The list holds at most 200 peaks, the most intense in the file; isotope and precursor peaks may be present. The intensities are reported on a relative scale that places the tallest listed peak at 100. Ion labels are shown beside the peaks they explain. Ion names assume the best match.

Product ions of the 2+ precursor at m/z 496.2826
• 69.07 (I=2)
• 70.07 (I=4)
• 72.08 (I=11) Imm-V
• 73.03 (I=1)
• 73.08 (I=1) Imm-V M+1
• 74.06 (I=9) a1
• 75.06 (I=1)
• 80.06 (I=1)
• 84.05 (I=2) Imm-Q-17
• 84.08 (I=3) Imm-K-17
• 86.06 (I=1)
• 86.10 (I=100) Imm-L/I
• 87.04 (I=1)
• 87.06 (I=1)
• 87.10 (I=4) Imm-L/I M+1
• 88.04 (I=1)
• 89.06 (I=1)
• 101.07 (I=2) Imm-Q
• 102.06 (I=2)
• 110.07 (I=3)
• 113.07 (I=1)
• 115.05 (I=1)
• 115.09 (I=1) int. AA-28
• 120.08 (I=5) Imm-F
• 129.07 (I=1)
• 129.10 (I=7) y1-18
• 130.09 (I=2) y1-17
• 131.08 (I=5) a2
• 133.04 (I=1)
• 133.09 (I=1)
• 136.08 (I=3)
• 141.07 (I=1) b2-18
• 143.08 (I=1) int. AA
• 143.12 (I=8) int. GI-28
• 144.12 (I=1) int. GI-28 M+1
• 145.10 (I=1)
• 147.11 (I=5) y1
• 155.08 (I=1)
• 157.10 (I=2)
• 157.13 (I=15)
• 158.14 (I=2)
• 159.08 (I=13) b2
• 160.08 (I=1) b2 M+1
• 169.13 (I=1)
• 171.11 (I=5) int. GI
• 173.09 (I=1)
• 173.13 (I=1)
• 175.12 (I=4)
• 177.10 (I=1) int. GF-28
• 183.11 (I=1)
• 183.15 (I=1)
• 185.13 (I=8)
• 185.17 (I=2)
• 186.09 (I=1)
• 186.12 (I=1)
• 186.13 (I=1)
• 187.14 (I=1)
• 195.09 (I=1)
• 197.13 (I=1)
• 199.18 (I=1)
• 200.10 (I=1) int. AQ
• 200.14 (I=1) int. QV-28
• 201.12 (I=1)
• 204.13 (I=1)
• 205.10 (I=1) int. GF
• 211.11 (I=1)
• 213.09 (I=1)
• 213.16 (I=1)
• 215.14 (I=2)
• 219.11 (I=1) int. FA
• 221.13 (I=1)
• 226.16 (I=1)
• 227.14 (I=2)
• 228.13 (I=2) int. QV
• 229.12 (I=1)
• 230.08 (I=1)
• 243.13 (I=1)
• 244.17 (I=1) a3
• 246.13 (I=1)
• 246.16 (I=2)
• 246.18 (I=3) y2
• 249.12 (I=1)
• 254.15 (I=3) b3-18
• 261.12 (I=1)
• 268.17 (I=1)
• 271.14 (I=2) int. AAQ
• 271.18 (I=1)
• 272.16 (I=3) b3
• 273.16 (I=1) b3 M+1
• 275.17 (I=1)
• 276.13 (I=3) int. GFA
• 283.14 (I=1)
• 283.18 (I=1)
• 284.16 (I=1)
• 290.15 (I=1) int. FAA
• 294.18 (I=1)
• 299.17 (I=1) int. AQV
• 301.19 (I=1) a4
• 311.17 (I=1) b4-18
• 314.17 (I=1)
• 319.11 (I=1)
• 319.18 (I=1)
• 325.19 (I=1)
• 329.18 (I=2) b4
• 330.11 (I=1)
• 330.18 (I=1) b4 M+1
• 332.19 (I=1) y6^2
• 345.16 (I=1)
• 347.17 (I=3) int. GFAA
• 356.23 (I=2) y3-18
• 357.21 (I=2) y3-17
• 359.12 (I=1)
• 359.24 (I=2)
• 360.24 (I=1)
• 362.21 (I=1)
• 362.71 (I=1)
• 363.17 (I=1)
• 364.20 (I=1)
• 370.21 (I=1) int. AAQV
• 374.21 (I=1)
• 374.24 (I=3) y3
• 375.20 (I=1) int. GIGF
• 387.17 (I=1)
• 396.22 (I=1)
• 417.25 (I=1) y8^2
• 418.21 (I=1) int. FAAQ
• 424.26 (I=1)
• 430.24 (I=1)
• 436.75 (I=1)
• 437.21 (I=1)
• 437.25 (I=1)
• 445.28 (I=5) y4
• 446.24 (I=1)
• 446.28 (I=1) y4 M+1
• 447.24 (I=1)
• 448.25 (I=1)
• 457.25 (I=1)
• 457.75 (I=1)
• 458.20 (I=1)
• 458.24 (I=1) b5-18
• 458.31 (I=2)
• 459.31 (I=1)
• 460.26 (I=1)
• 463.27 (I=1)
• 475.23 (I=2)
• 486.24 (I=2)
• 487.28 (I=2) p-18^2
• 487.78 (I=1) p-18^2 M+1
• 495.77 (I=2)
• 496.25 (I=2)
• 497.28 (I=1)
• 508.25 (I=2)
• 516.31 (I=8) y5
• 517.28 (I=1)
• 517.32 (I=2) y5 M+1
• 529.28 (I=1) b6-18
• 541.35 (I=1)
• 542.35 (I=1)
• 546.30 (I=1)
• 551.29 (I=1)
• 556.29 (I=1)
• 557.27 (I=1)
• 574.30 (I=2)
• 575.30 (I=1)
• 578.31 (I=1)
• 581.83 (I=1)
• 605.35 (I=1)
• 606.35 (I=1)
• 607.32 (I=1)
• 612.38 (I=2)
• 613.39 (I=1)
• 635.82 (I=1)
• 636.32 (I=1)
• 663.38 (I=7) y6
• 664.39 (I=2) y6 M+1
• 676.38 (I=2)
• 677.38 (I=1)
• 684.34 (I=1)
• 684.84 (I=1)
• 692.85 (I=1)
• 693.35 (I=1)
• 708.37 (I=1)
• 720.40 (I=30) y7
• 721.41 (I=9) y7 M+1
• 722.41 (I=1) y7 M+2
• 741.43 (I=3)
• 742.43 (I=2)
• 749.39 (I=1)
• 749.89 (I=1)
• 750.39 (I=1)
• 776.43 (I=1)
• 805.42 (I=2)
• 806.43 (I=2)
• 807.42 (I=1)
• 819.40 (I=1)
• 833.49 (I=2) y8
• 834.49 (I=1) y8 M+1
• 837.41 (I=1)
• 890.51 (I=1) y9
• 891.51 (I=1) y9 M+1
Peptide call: TGIGFAAQVK
ID confidence: 0.99
Next best: -
Chemical formula: C45H74N12O13; Precursor error: +0.8 ppm; Matched intensity: 66%; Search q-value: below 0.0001; Protein match: ATP-dependent Clp protease ATP-binding subunit ClpX (clpX, Q0KBK3); Position in protein: 268-277; Stretches of unproven order: none

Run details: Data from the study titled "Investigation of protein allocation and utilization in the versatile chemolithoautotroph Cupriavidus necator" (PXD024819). Sampled organism(s): Cupriavidus necator H16. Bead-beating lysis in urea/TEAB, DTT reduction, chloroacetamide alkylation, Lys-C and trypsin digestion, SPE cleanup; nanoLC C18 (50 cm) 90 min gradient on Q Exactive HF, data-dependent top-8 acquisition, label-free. Conditions of this sample: strain: H16 (DSM 428); genome: GCA_000009285.2; material: whole cells; setting: chemostat steady state; medium: minimal medium, ammonium limitation (fructose carbon source); dilution rate: 0.25 per hour. Proteolysis: trypsin. Mass spectrometer Q Exactive HF, fragmentation HCD.